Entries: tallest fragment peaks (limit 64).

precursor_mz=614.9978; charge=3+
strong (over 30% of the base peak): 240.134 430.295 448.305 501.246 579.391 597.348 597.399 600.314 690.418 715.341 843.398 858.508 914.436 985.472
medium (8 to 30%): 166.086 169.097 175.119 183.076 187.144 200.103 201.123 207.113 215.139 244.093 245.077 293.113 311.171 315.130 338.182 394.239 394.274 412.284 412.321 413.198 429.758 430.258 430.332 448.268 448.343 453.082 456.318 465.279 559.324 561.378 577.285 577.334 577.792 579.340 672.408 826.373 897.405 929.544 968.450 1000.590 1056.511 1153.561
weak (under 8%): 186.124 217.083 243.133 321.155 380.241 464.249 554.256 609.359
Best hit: SFKTILPAAAQDVYYR (prob. 0.99)
Formula: C86H131N21O24; Monoisotopic mass: 1841.9676 Da; Precursor error: +2.2 ppm; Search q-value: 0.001; Source protein: Dolichyl-diphosphooligosaccharide--protein glycosyltransferase subunit 1 (RPN1, P04843); Protein positions: 279-294; Protein's organism: Homo sapiens; Measured neutral mass: 1841.972 Da; Order not fixed by the main ion series: S1-T4
Peaks accounted for: 175.119 [y1]; 338.182 [y2]; 501.246 [y3]; 600.314 [y4]; 715.341 [y5]; 843.398 [y6]; 914.436 [y7]; 985.472 [y8]; 1056.511 [y9]; 1153.561 [y10]; 577.285 [y10²⁺]; 464.249 [b4]; 577.334 [b5]; 690.418 [b6]; 394.239 [b7²⁺]; 858.508 [b8]; 429.758 [b8²⁺]; 929.544 [b9]; 465.279 [b9²⁺]; 1000.590 [b10]; 321.155 [y2-NH3]; 826.373 [y6-NH3]; 413.198 [y6-H2O²⁺]; 897.405 [y7-NH3]; 968.450 [y8-NH3]; 559.324 [b5-H2O]; 672.408 [b6-H2O]; 207.113 [a2]; 169.097 [internal PA]; 187.144 [internal TI-CO]; 200.103 [internal AQ]; 215.139 [internal TI]; 240.134 [internal PAA]; 244.093 [internal QD]; 311.171 [internal PAAA]; 315.130 [internal AQD]; 456.318 [internal KTIL]; 554.256 [internal PAAAQD]; 577.792 [y10²⁺ isotope]

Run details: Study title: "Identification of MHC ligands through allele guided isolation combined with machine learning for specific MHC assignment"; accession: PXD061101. The sample originates from Homo sapiens. Conditions of this sample: strain: LP-1; material: cell line MHC class I immunopeptides; extract: 35% acetonitrile C18 elution. Which protease was used? None; the peptides were measured undigested. Spectra were acquired by HCD fragmentation; the instrument was Q Exactive.